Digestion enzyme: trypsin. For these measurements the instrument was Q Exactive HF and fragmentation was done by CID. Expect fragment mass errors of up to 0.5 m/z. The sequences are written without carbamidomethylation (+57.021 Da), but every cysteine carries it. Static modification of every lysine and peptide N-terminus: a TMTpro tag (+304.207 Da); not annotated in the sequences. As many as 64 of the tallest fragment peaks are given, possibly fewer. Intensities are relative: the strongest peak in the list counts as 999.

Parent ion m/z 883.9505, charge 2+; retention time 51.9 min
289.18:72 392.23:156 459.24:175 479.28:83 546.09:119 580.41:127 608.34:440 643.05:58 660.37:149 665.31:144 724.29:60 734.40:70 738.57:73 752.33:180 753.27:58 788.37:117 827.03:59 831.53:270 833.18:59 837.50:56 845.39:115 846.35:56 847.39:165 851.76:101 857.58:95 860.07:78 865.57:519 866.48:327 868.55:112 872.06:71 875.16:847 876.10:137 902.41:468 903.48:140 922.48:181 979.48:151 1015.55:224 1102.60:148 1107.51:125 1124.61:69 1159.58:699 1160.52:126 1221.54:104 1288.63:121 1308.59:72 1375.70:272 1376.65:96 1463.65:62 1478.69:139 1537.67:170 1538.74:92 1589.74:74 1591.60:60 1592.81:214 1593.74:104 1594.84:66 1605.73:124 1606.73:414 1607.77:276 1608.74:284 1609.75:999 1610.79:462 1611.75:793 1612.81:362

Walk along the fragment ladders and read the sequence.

Since the precursor at m/z 883.9505 has charge 2+, its neutral mass is 1765.886 Da.

y series, read from the C-terminus, starting from water plus a proton (19.018):
y ion 289.18: +270.16 = a gap, perhaps N + R
y ion 459.24: +170.06 = a gap, perhaps A + V, or G + L/I
y ion 660.37: +201.13 = a gap, perhaps N + S
y ion 788.37: +128.00 = Q
y ion 845.39: +57.02 = G
y ion 902.41: +57.02 = G
y ion 1015.55: +113.14 = L/I
y ion 1102.60: +87.05 = S
y ion 1159.58: +56.98 = G
y ion 1288.63: +129.05 = E
y ion 1375.70: +87.07 = S
What is left from the last y ion to MH+: 391.19 = S with the terminal +304.21

With a proton (1.007) as the starting point, the b ladder from the N-terminus reads:
b1 392.23: +391.22 = S with the terminal +304.21
b2 479.28: +87.05 = S
b3 608.34: +129.06 = E
b4 665.31: +56.97 = G
b5 752.33: +87.02 = S
b6 865.57: +113.24 = L/I
b7 922.48: +56.91 = G
b8 979.48: +57.00 = G
b9 1107.51: +128.03 = Q
b10 1221.54: +114.03 = N
b11 1308.59: +87.05 = S
b13 1478.69: +170.10 = a gap, perhaps A + V, or G + L/I
b ion 1592.81: +114.12 = a mass that would fit N, or G + G
From the last b ion up to MH+ less water: 156.07 = R

Together the steps give SSEGSLGGQNS[170.10 Da][114.12 Da]R, with each open stretch written as its mass. L is written for L/I.

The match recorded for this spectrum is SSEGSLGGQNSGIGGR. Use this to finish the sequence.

- GI: calculated 170.106, observed 170.10
- GG: calculated 114.043, observed 114.12
Whole peptide: calculated 1765.888 Da, measured 1765.886.

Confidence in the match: 99%
Fragment matches: 289.18 y3 | 392.23 b1 | 459.24 y5 | 479.28 b2 | 580.41 a3 or y13²⁺ | 608.34 b3 | 660.37 y7 | 665.31 b4 | 724.29 a5 | 734.40 b5-H2O | 752.33 b5 | 753.27 b5 iso1 | 788.37 y8 | 837.50 a6 | 845.39 y9 | 846.35 y9 iso1 | 847.39 b6-H2O | 865.57 b6 | 866.48 b6 iso1 | 875.16 precursor-H2O²⁺ | 902.41 y10 | 903.48 y10 iso1 | 922.48 b7 | 979.48 b8 | 1015.55 y11 | 1102.60 y12 | 1107.51 b9 | 1159.58 y13 | 1160.52 y13 iso1 | 1221.54 b10 | 1288.63 y14 | 1308.59 b11 | 1375.70 y15 | 1376.65 y15 iso1 | 1478.69 b13 | 1592.81 b15 | 1593.74 b15 iso1